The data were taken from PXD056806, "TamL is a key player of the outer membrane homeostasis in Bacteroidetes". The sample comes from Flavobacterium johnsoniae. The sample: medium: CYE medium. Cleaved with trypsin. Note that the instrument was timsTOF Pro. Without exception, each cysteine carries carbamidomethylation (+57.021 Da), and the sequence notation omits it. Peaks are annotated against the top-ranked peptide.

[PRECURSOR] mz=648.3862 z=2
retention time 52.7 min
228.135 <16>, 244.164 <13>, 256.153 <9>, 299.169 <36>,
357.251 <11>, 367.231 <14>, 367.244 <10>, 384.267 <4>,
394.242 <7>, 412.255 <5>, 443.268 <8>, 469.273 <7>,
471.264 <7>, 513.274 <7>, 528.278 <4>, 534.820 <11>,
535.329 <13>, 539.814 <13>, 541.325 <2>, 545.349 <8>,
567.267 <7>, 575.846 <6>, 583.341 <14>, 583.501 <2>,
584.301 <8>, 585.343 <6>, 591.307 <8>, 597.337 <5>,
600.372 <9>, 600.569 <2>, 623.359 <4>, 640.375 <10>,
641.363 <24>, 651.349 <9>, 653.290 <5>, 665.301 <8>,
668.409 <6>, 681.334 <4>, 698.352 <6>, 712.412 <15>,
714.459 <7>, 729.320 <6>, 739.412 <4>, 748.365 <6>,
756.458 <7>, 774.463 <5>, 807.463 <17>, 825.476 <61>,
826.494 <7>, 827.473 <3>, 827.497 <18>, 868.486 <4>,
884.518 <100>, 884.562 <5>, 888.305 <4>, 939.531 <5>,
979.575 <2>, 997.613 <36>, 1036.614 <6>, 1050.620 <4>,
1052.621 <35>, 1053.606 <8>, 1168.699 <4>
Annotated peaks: 884.518 y8; 299.169 b3; 997.613 y9; 1052.621 b10; 827.497 y7; 228.135 b2; 583.341 y5-NH3; 244.164 y2; 357.251 y3; 534.820 y10 2+; 600.372 y5; 394.242 b4-H2O; 469.273 b5; 939.531 b9; 412.255 b4; 1050.620 y10-H2O; 979.575 y9-H2O
Hits: {"LNAIGNLDKLPK": "firm, 99%"}
Molecular formula: C58H102N16O17 | Theoretical neutral mass: 1294.7609 Da | Error: -2.3 ppm | Organism: Flavobacterium johnsoniae | Measured neutral mass: 1294.758 Da